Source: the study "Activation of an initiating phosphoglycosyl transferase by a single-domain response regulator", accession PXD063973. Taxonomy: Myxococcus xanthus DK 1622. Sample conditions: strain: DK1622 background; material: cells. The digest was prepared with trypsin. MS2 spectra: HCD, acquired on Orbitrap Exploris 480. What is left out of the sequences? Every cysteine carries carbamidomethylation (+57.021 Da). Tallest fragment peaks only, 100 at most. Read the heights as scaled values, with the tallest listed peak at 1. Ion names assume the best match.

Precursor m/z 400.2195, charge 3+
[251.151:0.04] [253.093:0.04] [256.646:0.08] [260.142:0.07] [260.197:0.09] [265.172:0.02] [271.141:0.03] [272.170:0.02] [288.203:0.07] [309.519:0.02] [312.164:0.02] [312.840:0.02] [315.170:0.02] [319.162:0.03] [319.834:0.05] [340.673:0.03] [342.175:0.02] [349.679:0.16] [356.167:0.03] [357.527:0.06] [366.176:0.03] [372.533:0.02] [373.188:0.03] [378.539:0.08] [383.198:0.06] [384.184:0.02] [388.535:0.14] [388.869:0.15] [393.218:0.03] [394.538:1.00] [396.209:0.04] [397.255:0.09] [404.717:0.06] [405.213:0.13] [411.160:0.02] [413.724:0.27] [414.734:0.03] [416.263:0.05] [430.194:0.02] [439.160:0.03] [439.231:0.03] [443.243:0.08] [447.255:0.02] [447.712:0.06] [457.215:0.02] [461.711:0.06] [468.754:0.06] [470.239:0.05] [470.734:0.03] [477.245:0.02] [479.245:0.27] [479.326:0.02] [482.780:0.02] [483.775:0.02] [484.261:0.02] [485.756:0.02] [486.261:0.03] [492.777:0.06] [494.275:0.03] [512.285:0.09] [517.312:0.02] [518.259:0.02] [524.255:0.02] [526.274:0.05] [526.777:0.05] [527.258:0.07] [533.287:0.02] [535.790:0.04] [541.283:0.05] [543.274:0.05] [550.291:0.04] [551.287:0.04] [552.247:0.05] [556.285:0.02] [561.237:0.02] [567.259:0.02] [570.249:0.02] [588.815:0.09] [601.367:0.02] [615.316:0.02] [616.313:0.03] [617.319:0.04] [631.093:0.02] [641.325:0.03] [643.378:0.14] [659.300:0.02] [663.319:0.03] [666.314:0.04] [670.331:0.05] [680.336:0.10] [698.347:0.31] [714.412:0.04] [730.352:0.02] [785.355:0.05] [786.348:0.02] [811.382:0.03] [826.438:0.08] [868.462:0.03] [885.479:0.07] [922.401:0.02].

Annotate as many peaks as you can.
  319.162 y3
  447.255 y4
  643.378 y6
  714.412 y7
  414.734 y8^2
  885.479 y9
  443.243 y9^2
  492.777 y10^2
  550.291 y11^2
  526.777 b11^2
  483.775 y10-H2O^2
  484.261 y10-NH3^2
  541.283 y11-H2O^2
  518.259 b11-NH3^2
  271.141 int(VGN)
  342.175 int(VGNA)

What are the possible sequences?
VDVGNAPVKGDK
Estimated probability: 0.99
Another precursor seems to contribute: ELMKGEDHLK/3 at m/z 400.54, with y2 260.197, y3 397.255, y4 512.285, y5 641.325, y6 698.347, y7 826.438